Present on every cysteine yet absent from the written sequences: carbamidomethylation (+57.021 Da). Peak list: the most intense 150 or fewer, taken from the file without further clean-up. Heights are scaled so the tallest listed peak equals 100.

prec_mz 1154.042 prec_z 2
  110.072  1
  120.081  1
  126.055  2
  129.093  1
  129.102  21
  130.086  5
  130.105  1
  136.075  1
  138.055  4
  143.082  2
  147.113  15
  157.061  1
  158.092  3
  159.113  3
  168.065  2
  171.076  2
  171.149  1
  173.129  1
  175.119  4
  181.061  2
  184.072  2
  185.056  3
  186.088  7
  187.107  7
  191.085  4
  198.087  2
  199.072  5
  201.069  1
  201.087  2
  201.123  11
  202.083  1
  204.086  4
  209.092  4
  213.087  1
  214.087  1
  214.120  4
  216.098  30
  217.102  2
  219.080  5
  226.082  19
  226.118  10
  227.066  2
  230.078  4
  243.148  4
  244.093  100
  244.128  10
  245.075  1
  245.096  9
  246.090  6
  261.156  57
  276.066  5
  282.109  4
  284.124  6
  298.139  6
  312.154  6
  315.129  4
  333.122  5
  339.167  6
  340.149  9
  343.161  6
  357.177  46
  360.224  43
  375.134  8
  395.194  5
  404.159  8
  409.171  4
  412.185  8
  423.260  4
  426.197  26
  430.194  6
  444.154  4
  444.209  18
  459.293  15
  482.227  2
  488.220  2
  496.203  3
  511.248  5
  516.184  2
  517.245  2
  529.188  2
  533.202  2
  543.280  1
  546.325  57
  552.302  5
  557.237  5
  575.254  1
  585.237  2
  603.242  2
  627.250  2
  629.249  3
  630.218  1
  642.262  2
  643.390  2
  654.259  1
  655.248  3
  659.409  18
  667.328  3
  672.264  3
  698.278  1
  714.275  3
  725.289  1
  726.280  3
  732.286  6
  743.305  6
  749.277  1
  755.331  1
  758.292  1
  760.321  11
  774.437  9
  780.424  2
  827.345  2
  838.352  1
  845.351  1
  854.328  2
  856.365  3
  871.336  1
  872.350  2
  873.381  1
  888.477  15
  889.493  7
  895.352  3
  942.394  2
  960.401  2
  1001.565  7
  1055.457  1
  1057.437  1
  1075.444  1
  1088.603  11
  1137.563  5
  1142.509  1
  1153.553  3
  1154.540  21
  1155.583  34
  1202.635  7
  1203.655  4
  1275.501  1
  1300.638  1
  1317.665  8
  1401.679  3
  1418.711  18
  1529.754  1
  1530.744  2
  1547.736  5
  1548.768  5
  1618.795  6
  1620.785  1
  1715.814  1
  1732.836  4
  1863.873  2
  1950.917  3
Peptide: NEISMNAETDNSINDISVVNK
Conf.: 0.99
Modified residues: none | Chemical formula: C93H155N27O39S | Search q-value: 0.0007 | Precursor neutral mass: 2306.069 Da | Stretches of unproven order: N1-E2, A7-E8
Interpreted peaks:
147.113  y1
261.156  y2
360.224  y3
459.293  y4
546.325  y5
659.409  y6
774.437  y7
888.477  y8
1001.565  y9
1088.603  y10
1202.635  y11
1317.665  y12
1418.711  y13
1618.795  y15
1732.836  y16
1863.873  y17
1950.917  y18
244.093  b2
357.177  b3
444.209  b4
575.254  b5
129.102  y1-H2O
130.086  y1-NH3
243.148  y2-H2O
244.128  y2-NH3
1300.638  y12-NH3
1401.679  y13-NH3
1529.754  y14-H2O
1715.814  y16-NH3
226.082  b2-H2O
227.066  b2-NH3
339.167  b3-H2O
340.149  b3-NH3
426.197  b4-H2O
557.237  b5-H2O
672.264  b6-NH3
743.305  b7-NH3
872.350  b8-NH3
216.098  a2
158.092  internal NA-CO
159.113  internal SV-CO
173.129  internal IS-CO
184.072  internal NS-H2O
186.088  internal NA
187.107  internal SV
191.085  internal SM-CO
201.069  internal SM-H2O
201.087  internal AE
201.123  internal IS
202.083  internal NS
214.120  internal VN
219.080  internal SM
230.078  internal DN
246.090  internal MN
315.129  internal NAE
333.122  internal SMN
343.161  internal IND
404.159  internal SMNA
430.194  internal DNSI
130.105  y1-H2O 13C
217.102  a2 13C
245.096  b2 13C

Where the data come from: The study covers Spodoptera frugiperda and Trichoplusia ni. The sample: strain: Sf21; material: cells; extract: tryptic peptides, high pH reversed-phase prefractionated; method: MaxQuant Andromeda peak list, HCD FTMS. The protease here was trypsin. These are deconvoluted peaks, so an ion of higher charge, the precursor included, can appear at its 1+ m/z.